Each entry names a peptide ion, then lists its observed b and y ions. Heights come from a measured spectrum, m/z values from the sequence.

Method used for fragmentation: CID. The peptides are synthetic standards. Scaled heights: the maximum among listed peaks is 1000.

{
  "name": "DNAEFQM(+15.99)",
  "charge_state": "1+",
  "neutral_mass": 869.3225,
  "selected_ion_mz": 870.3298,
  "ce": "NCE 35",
  "ions": [[294.1118,300,"y2"],[430.1569,150,"b4"],[441.1802,910,"y3"],[570.2228,230,"y4"],[577.2253,330,"b5"],[641.2599,350,"y5"],[705.2839,1000,"b6"],[755.3029,70,"y6"]]
}

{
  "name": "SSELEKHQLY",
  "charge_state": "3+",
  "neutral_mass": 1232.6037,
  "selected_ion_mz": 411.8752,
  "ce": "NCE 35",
  "ions": [[175.0713,90,"b2"],[182.0812,190,"y1"],[295.1652,20,"y2"],[344.6925,80,"y5^2"],[406.2009,540,"b7^2"],[465.7558,130,"y7^2"],[470.2302,30,"b8^2"],[526.7722,110,"b9^2"],[530.2771,1000,"y8^2"],[546.2406,20,"b5"],[573.7931,210,"y9^2"]]
}

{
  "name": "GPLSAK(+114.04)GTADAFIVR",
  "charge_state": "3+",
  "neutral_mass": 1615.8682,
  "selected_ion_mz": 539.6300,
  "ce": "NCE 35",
  "ions": [[155.0815,30,"b2"],[175.1190,100,"y1"],[268.1656,270,"b3"],[274.1874,270,"y2"],[303.1921,30,"y5^2"],[334.6899,100,"b6^2"],[355.1976,210,"b4"],[360.7056,90,"y6^2"],[363.2007,80,"b7^2"],[387.2714,790,"y3"],[396.2242,130,"y7^2"],[413.7245,100,"b8^2"],[426.2347,310,"b5"],[446.7480,70,"y8^2"],[449.2431,360,"b9^2"],[475.2587,150,"y9^2"],[506.7565,520,"b10^2"],[534.3398,560,"y4"],[596.3276,460,"y10^2"],[605.3770,600,"y5"],[615.8093,140,"b12^2"],[631.8462,370,"y11^2"],[668.3726,340,"b6"],[672.3513,160,"b13^2"],[675.3622,680,"y12^2"],[720.4039,1000,"y6"],[721.8856,420,"b14^2"],[725.3940,100,"b7"],[731.9042,430,"y13^2"],[780.4307,10,"y14^2"],[791.4410,230,"y7"],[826.4418,120,"b8"],[892.4887,20,"y8"],[897.4789,90,"b9"],[949.5101,70,"y9"],[1012.5058,20,"b10"],[1083.5430,30,"b11"]]
}

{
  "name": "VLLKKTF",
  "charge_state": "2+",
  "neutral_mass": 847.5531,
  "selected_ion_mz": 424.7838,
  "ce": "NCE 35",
  "ions": [[166.0863,80,"y1"],[213.1598,330,"b2"],[267.1339,80,"y2"],[318.7076,190,"y5^2"],[326.2438,50,"b3"],[342.2444,80,"b6^2"],[375.2496,360,"y6^2"],[395.2289,110,"y3"],[454.3388,30,"b4"],[523.3239,230,"y4"],[582.4337,150,"b5"],[636.4079,1000,"y5"],[683.4814,90,"b6"],[749.4920,70,"y6"]]
}

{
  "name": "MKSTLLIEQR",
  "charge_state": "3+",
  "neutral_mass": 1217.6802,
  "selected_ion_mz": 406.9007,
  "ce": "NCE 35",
  "ions": [[175.1190,30,"y1"],[216.6137,40,"y3^2"],[260.1427,50,"b2"],[273.1557,780,"y4^2"],[281.1569,80,"b5^2"],[303.1775,190,"y2"],[329.6978,460,"y5^2"],[337.6989,700,"b6^2"],[386.2398,30,"y6^2"],[394.2409,680,"b7^2"],[432.2201,1000,"y3"],[448.2224,10,"b4"],[458.7622,120,"b8^2"],[480.2797,60,"y8^2"],[522.7916,20,"b9^2"],[544.3271,130,"y9^2"],[545.3042,810,"y4"],[561.3065,290,"b5"],[658.3882,80,"y5"],[674.3906,570,"b6"],[787.4746,50,"b7"]]
}

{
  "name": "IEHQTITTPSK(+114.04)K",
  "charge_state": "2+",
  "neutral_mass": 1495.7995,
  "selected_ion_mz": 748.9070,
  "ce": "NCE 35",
  "ions": [[380.1928,90,"b3"],[389.2507,70,"y2"],[476.2827,20,"y3"],[508.2514,110,"b4"],[559.3142,30,"y9^2"],[573.3355,480,"y4"],[609.2991,120,"b5"],[627.8437,1000,"y10^2"],[674.3832,170,"y5"],[675.8542,110,"b11^2"],[692.3650,190,"y11^2"],[722.3832,300,"b6"],[775.4308,410,"y6"],[823.4308,70,"b7"],[888.5149,240,"y7"],[924.4785,120,"b8"],[989.5626,280,"y8"],[1108.5634,40,"b10"],[1117.6212,100,"y9"],[1254.6801,20,"y10"],[1350.7012,20,"b11"]]
}

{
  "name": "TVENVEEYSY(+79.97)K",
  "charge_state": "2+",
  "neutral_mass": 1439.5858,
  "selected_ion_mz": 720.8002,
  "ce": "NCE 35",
  "ions": [[330.1660,80,"b3"],[390.1425,120,"y2"],[444.2089,80,"b4"],[477.1745,300,"y3"],[499.1993,30,"y7^2"],[543.2773,320,"b5"],[620.7421,540,"y9^2"],[640.2378,320,"y4"],[670.2763,60,"y10^2"],[672.3199,80,"b6"],[769.2804,240,"y5"],[801.3625,70,"b7"],[898.3230,1000,"y6"],[964.4258,70,"b8"],[997.3914,240,"y7"],[1051.4579,30,"b9"],[1111.4343,460,"y8"],[1240.4769,700,"y9"],[1294.4875,20,"b10"]]
}

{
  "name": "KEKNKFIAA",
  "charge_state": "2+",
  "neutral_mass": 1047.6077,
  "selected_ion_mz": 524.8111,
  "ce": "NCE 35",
  "ions": [[161.0921,40,"y2"],[258.1448,50,"b2"],[274.1761,30,"y3"],[314.6925,20,"b5^2"],[332.1949,10,"y6^2"],[386.2398,30,"b3"],[388.2267,20,"b6^2"],[396.2423,20,"y7^2"],[421.2445,20,"y4"],[444.7687,880,"b7^2"],[460.7636,60,"y8^2"],[480.2873,1000,"b8^2"],[500.2827,20,"b4"],[549.3395,30,"y5"],[628.3777,90,"b5"],[663.3824,70,"y6"],[775.4461,60,"b6"],[791.4774,180,"y7"],[888.5302,110,"b7"],[920.5200,200,"y8"]]
}

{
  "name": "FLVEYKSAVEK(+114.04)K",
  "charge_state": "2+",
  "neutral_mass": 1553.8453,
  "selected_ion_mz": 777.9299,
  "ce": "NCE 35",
  "ions": [[261.1598,750,"b2"],[360.2282,110,"b3"],[388.2191,10,"y6^2"],[389.2507,650,"y2"],[452.2665,20,"y7^2"],[469.7527,20,"b8^2"],[489.2708,180,"b4"],[518.2933,290,"y3"],[519.2869,90,"b9^2"],[533.7982,170,"y8^2"],[583.8082,20,"b10^2"],[598.3195,170,"y9^2"],[617.3617,290,"y4"],[647.8537,880,"y10^2"],[652.3341,160,"b5"],[688.3988,400,"y5"],[704.8772,270,"b11^2"],[780.4291,20,"b6"],[867.4611,110,"b7"],[903.5258,610,"y7"],[938.4982,140,"b8"],[1037.5667,230,"b9"],[1066.5891,680,"y8"],[1166.6093,310,"b10"],[1195.6317,350,"y9"],[1294.7002,1000,"y10"],[1407.7842,10,"y11"],[1408.7471,130,"b11"]]
}

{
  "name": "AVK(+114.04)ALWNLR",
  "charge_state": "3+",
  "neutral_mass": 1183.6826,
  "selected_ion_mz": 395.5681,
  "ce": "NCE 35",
  "ions": [[171.1128,120,"b2"],[175.1190,30,"y1"],[201.6266,20,"y3^2"],[242.6475,30,"b4^2"],[288.2030,100,"y2"],[294.6663,250,"y4^2"],[299.1896,230,"b5^2"],[351.2083,50,"y5^2"],[386.7269,140,"y6^2"],[402.2459,230,"y3"],[413.2507,50,"b3"],[449.2507,40,"b7^2"],[484.2878,60,"b4"],[507.7958,1000,"y7^2"],[557.3300,20,"y8^2"],[588.3253,390,"y4"],[597.3719,170,"b5"],[701.4093,40,"y5"]]
}

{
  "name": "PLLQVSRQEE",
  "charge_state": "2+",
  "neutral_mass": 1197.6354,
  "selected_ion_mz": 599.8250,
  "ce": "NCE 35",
  "ions": [[211.1441,300,"b2"],[277.1030,40,"y2"],[324.2282,210,"b3"],[374.1852,20,"y6^2"],[397.7478,40,"b7^2"],[405.1616,50,"y3"],[438.2145,30,"y7^2"],[452.2867,330,"b4"],[461.7771,150,"b8^2"],[494.7565,50,"y8^2"],[526.2984,1000,"b9^2"],[551.3552,410,"b5"],[561.2627,220,"y4"],[638.3872,80,"b6"],[648.2947,890,"y5"],[747.3632,720,"y6"],[794.4883,270,"b7"],[875.4218,720,"y7"],[922.5469,210,"b8"],[988.5058,840,"y8"],[1051.5895,110,"b9"],[1101.5898,100,"y9"]]
}

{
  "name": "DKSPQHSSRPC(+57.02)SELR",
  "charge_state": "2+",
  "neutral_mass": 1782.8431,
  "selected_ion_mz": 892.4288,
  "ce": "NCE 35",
  "ions": [[288.2030,30,"y2"],[727.3519,40,"y12^2"],[748.8310,10,"b13^2"],[761.3610,70,"y6"],[770.8679,50,"y13^2"],[780.3635,20,"b7"],[805.3730,30,"b14^2"],[834.9153,1000,"y14^2"],[867.3955,20,"b8"],[1023.4966,20,"b9"],[1496.6547,60,"b13"],[1609.7388,20,"b14"]]
}

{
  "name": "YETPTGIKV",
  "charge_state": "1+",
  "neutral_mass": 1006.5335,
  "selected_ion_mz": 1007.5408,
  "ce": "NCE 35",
  "ions": [[293.1132,10,"b2"],[359.2653,20,"y3"],[394.1609,40,"b3"],[416.2867,90,"y4"],[517.3344,50,"y5"],[614.3872,740,"y6"],[649.2828,60,"b6"],[715.4349,1000,"y7"],[762.3668,540,"b7"],[844.4775,30,"y8"],[890.4618,100,"b8"]]
}